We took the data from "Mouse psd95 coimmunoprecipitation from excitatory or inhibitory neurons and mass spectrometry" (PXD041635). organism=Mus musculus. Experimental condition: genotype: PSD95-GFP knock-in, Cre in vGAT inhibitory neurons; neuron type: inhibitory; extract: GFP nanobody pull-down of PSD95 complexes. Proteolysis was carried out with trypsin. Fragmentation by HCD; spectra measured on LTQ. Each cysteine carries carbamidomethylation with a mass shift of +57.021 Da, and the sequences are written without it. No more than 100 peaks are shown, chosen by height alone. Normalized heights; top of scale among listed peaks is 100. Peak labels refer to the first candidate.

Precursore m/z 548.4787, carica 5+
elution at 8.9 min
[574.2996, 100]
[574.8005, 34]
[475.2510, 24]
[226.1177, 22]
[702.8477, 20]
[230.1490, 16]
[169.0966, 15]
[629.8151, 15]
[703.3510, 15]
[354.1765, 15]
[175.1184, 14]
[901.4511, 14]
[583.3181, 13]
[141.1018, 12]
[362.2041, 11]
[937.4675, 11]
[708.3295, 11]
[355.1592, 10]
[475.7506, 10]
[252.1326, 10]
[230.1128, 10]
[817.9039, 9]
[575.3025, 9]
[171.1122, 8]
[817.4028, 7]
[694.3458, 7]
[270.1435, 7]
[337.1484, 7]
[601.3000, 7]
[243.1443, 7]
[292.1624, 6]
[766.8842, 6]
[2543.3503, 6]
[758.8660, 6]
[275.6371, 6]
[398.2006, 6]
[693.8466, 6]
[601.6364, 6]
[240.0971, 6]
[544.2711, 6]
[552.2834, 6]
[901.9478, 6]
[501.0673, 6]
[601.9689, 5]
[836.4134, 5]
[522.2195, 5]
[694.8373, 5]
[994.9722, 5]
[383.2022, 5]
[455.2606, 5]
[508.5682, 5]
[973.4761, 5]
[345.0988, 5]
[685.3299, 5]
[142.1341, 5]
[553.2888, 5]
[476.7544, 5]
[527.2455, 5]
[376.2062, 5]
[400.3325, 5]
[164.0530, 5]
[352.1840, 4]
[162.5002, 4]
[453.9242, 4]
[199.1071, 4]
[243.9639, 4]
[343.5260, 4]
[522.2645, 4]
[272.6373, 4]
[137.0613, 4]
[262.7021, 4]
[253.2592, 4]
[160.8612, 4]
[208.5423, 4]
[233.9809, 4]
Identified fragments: {"141.1018": "internal PA-CO", "169.0966": "internal PA", "171.1122": "internal PT-CO", "175.1184": "y1", "199.1071": "internal PT", "226.1177": "internal PQ", "230.1128": "internal TQ", "230.1490": "b2", "252.1326": "internal PAT-H2O", "270.1435": "internal PAT", "292.1624": "b5++", "337.1484": "internal EQP-H2O", "354.1765": "internal PQQ", "355.1592": "internal EQP", "362.2041": "y6++", "376.2062": "b7++", "383.2022": "y10+++", "398.2006": "internal PATQ", "455.2606": "b4", "475.2510": "y8++", "475.7506": "y8++ isotope", "522.2645": "internal PQQPA", "527.2455": "internal PATQE", "574.2996": "y10++", "574.8005": "y10++ isotope", "575.3025": "y10++ 2nd isotope", "583.3181": "b5", "601.3000": "y16+++", "601.6364": "y16+++ isotope", "601.9689": "y16+++ 2nd isotope", "629.8151": "y11-NH3++", "693.8466": "y12-H2O++", "694.3458": "y12-H2O++ isotope", "702.8477": "y12++", "703.3510": "y12++ isotope", "766.8842": "y13++", "817.4028": "y14++", "817.9039": "y14++ isotope", "901.4511": "y16++", "901.9478": "y16++ isotope", "937.4675": "b9"}
Plausible peptides:
#1 TKPQQPAGEPATQEQPTPESRHPAR (99%)
Mods: none
Molecular formula: C115H184N38O40
Theoretical neutral mass: 2737.3532 Da
Precursor mass error: +1.4 ppm
Bond coverage: 12 of 24
Protein's organism: Mus musculus
Precursor neutral mass: 2737.357 Da
Stretches of unproven order: T1-K2, P3-Q4, P6-A7, G8-E9, P10-A11, E14-Q15, P16-T17, P18-E19, S20-A24